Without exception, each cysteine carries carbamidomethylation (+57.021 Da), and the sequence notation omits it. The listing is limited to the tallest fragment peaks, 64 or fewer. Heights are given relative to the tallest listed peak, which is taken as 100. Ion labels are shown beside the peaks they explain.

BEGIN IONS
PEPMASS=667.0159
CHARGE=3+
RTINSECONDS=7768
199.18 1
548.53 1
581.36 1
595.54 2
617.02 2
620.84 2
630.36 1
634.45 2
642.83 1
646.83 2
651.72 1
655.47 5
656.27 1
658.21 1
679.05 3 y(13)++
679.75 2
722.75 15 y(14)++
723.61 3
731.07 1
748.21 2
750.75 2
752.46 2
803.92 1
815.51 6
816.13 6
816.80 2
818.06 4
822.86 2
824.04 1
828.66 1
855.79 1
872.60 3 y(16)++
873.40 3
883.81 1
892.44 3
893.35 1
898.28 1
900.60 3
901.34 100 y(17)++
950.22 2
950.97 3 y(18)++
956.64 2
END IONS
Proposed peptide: VVGNWSGDATLAEVERAPK
Conf.: fairly high
Modified residues: none | Monoisotopic mass: 1998.0171 Da | Matched intensity: 61% | Neutral mass: 1998.026 Da | Order taken from the database: N4-W5, G7-K19

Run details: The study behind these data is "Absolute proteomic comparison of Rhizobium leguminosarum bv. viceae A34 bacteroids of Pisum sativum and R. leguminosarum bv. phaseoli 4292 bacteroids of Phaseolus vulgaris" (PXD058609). Sample conditions: material: root nodule bacteroids. Proteins were cut into peptides with trypsin. The mass spectrometer used was LTQ Orbitrap, with CID as the fragmentation method. MS2 resolution: low (0.5 m/z tolerance).